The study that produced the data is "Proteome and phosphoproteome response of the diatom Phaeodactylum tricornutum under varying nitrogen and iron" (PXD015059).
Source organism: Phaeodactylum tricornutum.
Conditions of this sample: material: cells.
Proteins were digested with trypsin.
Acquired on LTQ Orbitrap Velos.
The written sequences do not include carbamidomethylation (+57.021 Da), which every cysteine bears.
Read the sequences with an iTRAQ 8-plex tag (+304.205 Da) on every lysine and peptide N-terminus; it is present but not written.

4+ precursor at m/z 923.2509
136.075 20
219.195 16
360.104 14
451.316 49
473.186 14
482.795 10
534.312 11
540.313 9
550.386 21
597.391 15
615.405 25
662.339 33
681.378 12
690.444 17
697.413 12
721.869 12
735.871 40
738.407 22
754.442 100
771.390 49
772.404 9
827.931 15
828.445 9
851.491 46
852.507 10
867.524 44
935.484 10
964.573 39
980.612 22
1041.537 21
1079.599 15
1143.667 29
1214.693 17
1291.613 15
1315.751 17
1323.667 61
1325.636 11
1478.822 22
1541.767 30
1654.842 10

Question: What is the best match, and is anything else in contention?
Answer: TQFGLLDEDFAILTTEIYTAYLLGM(ox)VK 0.99

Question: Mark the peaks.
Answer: 136.075 (imm. Y) | 360.104 (internal DED) | 451.316 (y_1) | 473.186 (internal LDED) | 534.312 (b_2) | 550.386 (y_2) | 681.378 (b_3) | 690.444 (y_4-CH4SO) | 697.413 (y_3) | 738.407 (b_4) | 754.442 (y_4) | 851.491 (b_5) | 867.524 (y_5) | 964.573 (b_6) | 980.612 (y_6) | 1079.599 (b_7) | 1143.667 (y_7) | 1214.693 (y_8) | 1315.751 (y_9) | 1323.667 (b_9) | 1478.822 (y_10) | 1541.767 (b_11) | 1654.842 (b_12)

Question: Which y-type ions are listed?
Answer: y1, y2, y3, y4, y5, y6, y7, y8, y9 and y10.

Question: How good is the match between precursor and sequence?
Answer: The theoretical value, m/z 923.2517, yields a relative error of -0.8 ppm.

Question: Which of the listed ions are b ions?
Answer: b2, b3, b4, b5, b6, b7, b9, b11 and b12.